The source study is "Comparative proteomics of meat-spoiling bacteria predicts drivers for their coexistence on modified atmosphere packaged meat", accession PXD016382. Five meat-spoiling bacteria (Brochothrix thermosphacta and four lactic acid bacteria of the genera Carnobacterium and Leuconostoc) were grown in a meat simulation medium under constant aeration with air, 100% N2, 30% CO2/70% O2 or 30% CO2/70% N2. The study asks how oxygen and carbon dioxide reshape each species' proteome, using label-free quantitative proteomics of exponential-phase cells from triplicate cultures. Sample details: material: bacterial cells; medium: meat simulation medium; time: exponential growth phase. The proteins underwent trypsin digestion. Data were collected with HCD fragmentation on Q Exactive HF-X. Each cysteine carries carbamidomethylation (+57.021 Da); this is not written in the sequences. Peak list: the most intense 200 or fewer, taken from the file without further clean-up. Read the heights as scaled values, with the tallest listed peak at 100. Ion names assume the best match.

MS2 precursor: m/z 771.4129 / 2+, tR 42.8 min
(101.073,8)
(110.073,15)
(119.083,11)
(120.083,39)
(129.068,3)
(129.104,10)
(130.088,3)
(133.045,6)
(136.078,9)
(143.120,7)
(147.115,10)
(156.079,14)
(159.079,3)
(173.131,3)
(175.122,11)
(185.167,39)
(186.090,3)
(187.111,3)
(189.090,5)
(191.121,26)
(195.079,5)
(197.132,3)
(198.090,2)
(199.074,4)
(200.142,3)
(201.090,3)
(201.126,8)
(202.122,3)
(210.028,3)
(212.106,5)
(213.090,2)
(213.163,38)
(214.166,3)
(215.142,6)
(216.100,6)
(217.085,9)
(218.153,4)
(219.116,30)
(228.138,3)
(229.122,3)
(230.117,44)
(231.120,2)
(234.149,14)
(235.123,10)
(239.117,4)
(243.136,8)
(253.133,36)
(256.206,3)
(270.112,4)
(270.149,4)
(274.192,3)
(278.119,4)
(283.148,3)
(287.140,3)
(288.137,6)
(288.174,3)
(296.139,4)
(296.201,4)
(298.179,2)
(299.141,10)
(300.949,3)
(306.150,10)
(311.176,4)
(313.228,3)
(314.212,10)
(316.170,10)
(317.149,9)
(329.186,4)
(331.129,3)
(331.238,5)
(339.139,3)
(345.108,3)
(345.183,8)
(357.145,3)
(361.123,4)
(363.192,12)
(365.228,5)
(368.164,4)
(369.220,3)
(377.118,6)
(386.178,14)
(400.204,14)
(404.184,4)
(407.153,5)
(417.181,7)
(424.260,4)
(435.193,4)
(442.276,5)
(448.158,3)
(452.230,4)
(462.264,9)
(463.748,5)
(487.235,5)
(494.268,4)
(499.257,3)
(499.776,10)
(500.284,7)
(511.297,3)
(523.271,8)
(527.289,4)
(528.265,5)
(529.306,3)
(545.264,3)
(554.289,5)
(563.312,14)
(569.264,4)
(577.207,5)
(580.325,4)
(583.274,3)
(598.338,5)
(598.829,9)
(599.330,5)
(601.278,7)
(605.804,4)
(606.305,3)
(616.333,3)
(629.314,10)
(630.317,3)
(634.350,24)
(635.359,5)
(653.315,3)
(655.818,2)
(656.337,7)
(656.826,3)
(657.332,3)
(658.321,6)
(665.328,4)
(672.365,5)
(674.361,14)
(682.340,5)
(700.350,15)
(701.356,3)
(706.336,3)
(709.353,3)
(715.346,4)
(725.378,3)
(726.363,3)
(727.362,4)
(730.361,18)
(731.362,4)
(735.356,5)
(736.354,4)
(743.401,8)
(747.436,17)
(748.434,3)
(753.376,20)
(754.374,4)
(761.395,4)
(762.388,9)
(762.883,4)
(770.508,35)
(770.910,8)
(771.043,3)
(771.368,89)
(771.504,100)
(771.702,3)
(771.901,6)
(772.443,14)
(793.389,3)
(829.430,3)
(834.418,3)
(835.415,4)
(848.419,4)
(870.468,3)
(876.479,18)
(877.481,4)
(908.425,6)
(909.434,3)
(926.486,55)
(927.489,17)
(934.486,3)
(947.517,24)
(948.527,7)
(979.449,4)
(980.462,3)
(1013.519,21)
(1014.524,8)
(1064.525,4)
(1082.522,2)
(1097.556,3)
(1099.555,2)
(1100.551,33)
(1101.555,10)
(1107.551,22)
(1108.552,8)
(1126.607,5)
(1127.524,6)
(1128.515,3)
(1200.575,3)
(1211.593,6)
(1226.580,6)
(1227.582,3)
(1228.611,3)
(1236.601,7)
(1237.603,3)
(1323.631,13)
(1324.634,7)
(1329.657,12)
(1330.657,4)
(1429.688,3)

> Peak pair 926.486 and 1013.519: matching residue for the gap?
With a residue mass of 87.032, serine (S) matches the gap of 87.033.

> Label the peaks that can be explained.
101.073 is imm(Q) | 110.073 is imm(H) | 120.083 is imm(F) | 156.079 is y1 | 185.167 is a2 | 213.163 is b2 | 214.166 is b2 M+1 | 235.123 is y2-H2O | 253.133 is y2 | 296.201 is b3-H2O | 298.179 is int(PVT) | 299.141 is int(TQS-H2O) | 311.176 is int(VTQ-H2O) | 314.212 is b3 | 317.149 is int(TQS) | 329.186 is int(VTQ) | 400.204 is y3 | 404.184 is int(TQSS) | 424.260 is b4-H2O | 442.276 is b4 | 463.748 is y8^2 | 511.297 is b5-H2O | 527.289 is int(PVTTQ) | 528.265 is y4 | 529.306 is b5 | 605.804 is y11-H2O^2 | 606.305 is y11-H2O^2 M+1 | 616.333 is b6 | 629.314 is y5 | 630.317 is y5 M+1 | 656.826 is y12-NH3^2 | 657.332 is y12-NH3^2 M+1 | 665.328 is y12^2 | 674.361 is int(PVTTQF) | 730.361 is y6 | 731.362 is y6 M+1 | 829.430 is y7 | 926.486 is y8 | 927.489 is y8 M+1 | 1013.519 is y9 | 1014.524 is y9 M+1 | 1100.551 is y10 | 1101.555 is y10 M+1 | 1211.593 is y11-NH3 | 1228.611 is y11 | 1329.657 is y12 | 1330.657 is y12 M+1

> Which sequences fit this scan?
IVTQSSPVTTQFPH
Reliability: firm

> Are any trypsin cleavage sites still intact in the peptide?
It has none.

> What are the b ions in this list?
b2, b3, b4, b5 and b6.

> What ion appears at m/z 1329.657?
m/z 1329.657: y12, the last 12 residues (TQSSPVTTQFPH), charge 1+.